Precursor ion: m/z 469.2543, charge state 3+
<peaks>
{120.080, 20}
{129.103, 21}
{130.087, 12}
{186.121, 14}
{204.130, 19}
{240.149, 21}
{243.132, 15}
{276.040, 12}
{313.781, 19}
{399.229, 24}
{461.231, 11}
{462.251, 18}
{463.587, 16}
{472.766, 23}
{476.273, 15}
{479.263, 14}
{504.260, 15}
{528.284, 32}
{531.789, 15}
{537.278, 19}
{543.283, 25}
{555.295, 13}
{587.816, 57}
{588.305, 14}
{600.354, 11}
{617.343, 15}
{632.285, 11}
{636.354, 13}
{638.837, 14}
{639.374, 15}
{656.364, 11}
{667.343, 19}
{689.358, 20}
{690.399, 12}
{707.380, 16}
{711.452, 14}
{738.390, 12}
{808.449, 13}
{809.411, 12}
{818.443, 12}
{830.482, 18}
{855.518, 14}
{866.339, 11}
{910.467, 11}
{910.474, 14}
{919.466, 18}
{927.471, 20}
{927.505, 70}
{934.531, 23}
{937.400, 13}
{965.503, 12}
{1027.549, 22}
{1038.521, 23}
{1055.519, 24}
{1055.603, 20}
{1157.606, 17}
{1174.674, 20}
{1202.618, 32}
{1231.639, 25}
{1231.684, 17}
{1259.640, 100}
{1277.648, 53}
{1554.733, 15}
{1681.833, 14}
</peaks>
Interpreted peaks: imm F = 120.080; y1-H2O = 129.103; y1-NH3 = 130.087; y2-H2O = 186.121; y2 = 204.130; b3 = 399.229; parent-NH3³⁺ = 463.587; y4 = 479.263; y9²⁺ = 504.260; b9²⁺ = 528.284; b5 = 543.283; b6 = 656.364; b8-NH3 = 910.474; b8 = 927.505; b9-NH3 = 1038.521; b10 = 1202.618; y11-H2O = 1231.639; b11 = 1259.640
Top hit: RLESGLRDQFGK (prob. 0.99)
PTMs: none | Molecular formula: C60H100N20O19 | Theoretical neutral mass: 1404.7474 Da | Mass error: -4.5 ppm | Backbone bonds with an ion: 7 of 11 | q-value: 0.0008 | Residues whose order the peaks leave open: R1-E3, S4-G5, R7-D8

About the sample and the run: The digesting enzyme was trypsin. Tandem mass spectra were obtained on Q Exactive HF.